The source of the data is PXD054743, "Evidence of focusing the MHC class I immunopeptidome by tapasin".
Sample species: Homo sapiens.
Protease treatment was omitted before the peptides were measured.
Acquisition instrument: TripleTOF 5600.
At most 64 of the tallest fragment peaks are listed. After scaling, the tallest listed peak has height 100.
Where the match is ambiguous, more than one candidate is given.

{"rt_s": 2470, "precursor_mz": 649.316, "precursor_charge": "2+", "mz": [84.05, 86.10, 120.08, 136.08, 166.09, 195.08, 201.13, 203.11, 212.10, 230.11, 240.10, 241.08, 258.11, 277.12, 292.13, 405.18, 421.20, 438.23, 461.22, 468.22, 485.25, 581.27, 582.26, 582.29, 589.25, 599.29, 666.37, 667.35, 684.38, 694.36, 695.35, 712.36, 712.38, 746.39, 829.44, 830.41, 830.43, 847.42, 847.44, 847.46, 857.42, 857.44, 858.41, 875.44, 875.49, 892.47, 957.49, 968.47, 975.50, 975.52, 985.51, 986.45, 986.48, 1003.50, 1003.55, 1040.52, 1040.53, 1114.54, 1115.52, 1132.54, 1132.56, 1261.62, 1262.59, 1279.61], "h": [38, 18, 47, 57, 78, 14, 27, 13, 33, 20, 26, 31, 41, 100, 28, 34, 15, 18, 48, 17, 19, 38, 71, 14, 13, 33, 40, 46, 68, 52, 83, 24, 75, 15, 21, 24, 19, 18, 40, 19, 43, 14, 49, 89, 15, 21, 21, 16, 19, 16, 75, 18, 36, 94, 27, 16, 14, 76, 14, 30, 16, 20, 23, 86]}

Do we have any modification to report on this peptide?
No, there is none to report.

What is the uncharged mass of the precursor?
That works out to 1296.617 Da: (m/z − 1.00728) × 2.

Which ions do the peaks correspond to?
166.09  y1
1040.52  y8
258.11  b2
485.25  b4
599.29  b5
712.38  b6
875.44  b7
1003.50  b8
1132.54  b9
277.12  y2-H2O
405.18  y3-H2O
240.10  b2-H2O
241.08  b2-NH3
468.22  b4-NH3
582.26  b5-NH3
694.36  b6-H2O
695.35  b6-NH3
857.42  b7-H2O
858.41  b7-NH3
1115.52  b9-NH3
230.11  a2
684.38  a6
847.44  a7
975.50  a8
292.13  YQ internal
86.10  imm. L/I
120.08  imm. F
136.08  imm. Y

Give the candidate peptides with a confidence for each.
- QEARNIYQEF (confidence 0.99)

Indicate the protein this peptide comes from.
Regulator of G-protein signaling 14 (RGS14, O43566), residues 116 to 125.

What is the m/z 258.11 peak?
mz=258.11; ion=b2; description=the first 2 residues (QE), charge 1+